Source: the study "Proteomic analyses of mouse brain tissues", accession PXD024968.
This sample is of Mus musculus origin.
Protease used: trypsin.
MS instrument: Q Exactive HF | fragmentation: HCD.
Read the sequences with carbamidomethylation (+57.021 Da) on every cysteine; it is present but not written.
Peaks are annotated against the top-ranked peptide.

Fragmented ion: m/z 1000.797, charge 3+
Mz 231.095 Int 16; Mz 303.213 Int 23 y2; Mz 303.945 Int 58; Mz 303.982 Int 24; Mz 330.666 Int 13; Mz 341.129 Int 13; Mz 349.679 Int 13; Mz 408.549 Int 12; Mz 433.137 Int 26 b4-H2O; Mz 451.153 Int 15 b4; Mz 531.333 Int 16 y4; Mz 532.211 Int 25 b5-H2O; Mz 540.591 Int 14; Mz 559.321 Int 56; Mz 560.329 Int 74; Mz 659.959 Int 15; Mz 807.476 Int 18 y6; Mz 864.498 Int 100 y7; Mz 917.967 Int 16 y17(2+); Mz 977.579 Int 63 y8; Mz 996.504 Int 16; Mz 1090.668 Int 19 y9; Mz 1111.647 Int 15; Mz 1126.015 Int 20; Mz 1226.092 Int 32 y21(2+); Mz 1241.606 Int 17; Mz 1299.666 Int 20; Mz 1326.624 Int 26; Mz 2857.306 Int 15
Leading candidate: DSM[+15.9949]TVCWNRPDSDGGSEIIGYIVEKR
Probability: 90%
Modified residues: oxidation on M3 | Elemental formula: C126H198N36O45S2 | Backbone bonds with an ion: 9 of 25 | Protein: Titin (Ttn, A2ASS6) | Observed mass: 2999.369 Da